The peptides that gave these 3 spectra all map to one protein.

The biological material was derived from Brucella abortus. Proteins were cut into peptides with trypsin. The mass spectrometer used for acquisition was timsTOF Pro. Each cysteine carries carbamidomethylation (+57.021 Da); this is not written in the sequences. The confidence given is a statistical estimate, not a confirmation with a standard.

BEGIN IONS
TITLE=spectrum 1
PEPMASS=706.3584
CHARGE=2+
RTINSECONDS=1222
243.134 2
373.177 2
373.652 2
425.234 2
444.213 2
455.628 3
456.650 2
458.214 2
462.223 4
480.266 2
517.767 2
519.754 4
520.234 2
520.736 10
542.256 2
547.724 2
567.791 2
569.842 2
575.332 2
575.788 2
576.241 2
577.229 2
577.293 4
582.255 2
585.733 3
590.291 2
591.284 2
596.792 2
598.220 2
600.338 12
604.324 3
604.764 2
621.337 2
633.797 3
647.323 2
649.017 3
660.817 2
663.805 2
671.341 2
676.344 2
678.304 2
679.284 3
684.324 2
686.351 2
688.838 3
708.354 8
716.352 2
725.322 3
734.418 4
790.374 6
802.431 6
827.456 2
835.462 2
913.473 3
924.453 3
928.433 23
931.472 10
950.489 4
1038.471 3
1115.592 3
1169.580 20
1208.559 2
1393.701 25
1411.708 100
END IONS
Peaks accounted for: y4 (462.223), y6 +TD (678.304), y8 +HI (928.433), y10 +IQ (1169.580), b2 +EI (243.134), b5 +IQH (621.337), b6 +I (734.418), b7 +T (835.462), b8 +D (950.489), b10 +EE (1208.559), y4-H2O (444.213), y9-H2O (1038.471), y9-H2O++ (519.754), y9-NH3++ (520.234), prec (1411.708)
Leading candidate: EIIQHITDEEGK - 0.99

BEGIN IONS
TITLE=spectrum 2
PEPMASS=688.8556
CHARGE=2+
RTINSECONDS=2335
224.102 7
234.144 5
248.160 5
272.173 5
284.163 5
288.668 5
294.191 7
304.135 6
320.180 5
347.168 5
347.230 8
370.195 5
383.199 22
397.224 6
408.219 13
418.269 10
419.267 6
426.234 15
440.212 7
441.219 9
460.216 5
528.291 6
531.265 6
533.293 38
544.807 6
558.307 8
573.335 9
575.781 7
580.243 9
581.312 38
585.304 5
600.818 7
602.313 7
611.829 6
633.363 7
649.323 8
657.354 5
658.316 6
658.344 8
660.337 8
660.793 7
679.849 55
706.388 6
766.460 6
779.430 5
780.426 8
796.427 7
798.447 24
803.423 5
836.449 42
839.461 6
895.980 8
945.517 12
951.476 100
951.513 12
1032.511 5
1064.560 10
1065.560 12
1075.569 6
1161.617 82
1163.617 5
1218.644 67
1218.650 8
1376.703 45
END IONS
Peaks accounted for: y2 +SK (234.144), y3 +L (347.230), y4 +A (418.269), y5 +D (533.293), y7 +FV (779.430), y8 +G (836.449), y9 +D (951.476), y10 +I (1064.560), y11 +P (1161.617), y11++ (581.312), y12 +G (1218.644), y13++ +T (660.337), b5 (426.234), y12-H2O++ (600.818), b5-H2O (408.219), prec-H2O++ (679.849), prec (1376.703), y10 iso1 (1065.560)
Leading candidate: GTGPIDGFVDALSK - 0.99
Looks chimeric with: M[Oxidation]GVEFPQAVIDR [z=2] - y5 (573.335), b5 (580.243), y7 (798.447), y8 (945.517)

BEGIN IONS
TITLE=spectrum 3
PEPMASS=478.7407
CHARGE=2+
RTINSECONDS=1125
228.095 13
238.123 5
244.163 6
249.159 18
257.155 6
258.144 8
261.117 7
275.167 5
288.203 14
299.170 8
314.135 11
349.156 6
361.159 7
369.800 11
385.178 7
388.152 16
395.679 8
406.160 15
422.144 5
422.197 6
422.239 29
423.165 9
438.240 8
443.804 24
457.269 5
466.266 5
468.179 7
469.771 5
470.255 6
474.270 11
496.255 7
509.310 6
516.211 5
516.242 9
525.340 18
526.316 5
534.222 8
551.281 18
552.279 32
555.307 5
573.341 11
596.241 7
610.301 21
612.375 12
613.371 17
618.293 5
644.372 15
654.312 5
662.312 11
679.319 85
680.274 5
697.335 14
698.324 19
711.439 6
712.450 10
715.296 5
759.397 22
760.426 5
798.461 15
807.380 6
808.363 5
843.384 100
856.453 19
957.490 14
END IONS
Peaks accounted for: y2 +QK (275.167), y3 +F (422.239), y4 +E (551.281), y6 +YE (843.384), y6++ (422.197), y2-NH3 (258.144), y5-H2O (662.312), a2 (249.159), EEF-H2O internal (388.152), EEF internal (406.160), EEFQ internal (534.222)
Leading candidate: IYEEFQK - 0.90

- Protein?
  2-isopropylmalate synthase (leuA, Q57BV2).

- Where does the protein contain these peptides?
  EIIQHITDEEGK (428-439), IYEEFQK (446-452), GTGPIDGFVDALSK (498-511).

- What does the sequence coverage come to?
  Sequence coverage: 33/575 residues, 6%.